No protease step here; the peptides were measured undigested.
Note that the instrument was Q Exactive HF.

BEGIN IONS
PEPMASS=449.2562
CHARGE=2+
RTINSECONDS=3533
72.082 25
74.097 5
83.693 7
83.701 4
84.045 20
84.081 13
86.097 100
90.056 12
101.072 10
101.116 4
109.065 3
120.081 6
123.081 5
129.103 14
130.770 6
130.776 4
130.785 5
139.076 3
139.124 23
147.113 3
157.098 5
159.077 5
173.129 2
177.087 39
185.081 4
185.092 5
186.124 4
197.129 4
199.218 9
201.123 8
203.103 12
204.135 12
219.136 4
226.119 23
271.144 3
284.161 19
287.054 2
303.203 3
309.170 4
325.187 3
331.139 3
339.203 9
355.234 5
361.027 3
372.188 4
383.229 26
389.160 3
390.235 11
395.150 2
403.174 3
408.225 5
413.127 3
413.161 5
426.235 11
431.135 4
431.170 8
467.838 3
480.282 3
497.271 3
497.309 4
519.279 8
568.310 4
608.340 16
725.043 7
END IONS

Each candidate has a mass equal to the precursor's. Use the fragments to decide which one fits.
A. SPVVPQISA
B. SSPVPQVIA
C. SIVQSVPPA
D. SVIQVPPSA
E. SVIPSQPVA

Which one? A, SPVVPQISA.

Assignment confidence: 99%
Ions assigned: immonium V (72.082); immonium Q-NH3 (84.045); immonium L/I (86.097); y1 (90.056); immonium Q (101.072); a2 (157.098); y2-H2O (159.077); internal IS-CO (173.129); y2 (177.087); b2 (185.092); internal PV (197.129); internal IS (201.123); internal PQ (226.119); b3 (284.161); internal VPQ (325.187); internal PQI (339.203); a4 (355.234); b4 (383.229); internal PQIS (426.235); b5 (480.282); y5-H2O (497.271); b6 (608.340)